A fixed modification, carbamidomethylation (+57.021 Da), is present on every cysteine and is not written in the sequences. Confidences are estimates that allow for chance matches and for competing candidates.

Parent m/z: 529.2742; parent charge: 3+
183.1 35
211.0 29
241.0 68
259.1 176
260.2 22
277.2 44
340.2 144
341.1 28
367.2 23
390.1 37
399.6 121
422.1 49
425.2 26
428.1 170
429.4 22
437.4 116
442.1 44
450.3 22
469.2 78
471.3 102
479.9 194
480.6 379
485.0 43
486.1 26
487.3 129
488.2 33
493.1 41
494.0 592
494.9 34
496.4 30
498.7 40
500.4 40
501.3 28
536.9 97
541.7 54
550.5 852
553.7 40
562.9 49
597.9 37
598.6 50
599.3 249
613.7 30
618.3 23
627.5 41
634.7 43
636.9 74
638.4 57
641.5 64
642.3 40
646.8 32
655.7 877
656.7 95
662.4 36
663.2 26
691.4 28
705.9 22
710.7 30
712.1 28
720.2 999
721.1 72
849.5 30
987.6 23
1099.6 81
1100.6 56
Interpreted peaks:
- 277.2: y(2) +EE
- 390.1: y(3) +I
- 487.3: y(4) +P
- 340.2: b(6)++
- 849.5: b(8) +VA
- 425.2: b(8)++
- 494.0: b(9)++ +H
- 1099.6: b(10) +I
- 550.5: b(10)++
- 599.3: b(11)++ +P
- 399.6: b(11)+++
- 655.7: b(12)++ +I
- 437.4: b(12)+++
- 720.2: b(13)++ +E
- 480.6: b(13)+++
- 259.1: y(2)-H2O
- 469.2: y(4)-H2O
- 488.2: y(4) 13C
- 1100.6: b(10) 13C
Rank 1: DAQHARVAHIPIEE (prob. 0.99)
Modified residues: none
Formula: C68H108N22O22
Monoisotopic mass: 1584.8009 Da
Intensity explained: 70%
Backbone bonds with an ion: 7 of 13
From protein: Sulfite reductase [NADPH] subunit beta (sir1, Q1K9C2)
Residues: 202-215
Order taken from the database: D1-R6, V7-A8

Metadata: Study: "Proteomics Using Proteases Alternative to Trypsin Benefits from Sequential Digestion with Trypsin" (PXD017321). The sample derives from Schizosaccharomyces pombe OY26. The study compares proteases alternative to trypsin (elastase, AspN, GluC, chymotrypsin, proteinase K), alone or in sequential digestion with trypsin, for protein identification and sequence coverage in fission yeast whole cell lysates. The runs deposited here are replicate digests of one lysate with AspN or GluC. The sample: strain: oy26; material: whole cell lysate; extract: in-gel digest with GluC. enzyme=Glu-C. Acquisition: CID on LTQ Orbitrap Elite. Fragments were measured at unit resolution, so match them within 0.5 m/z.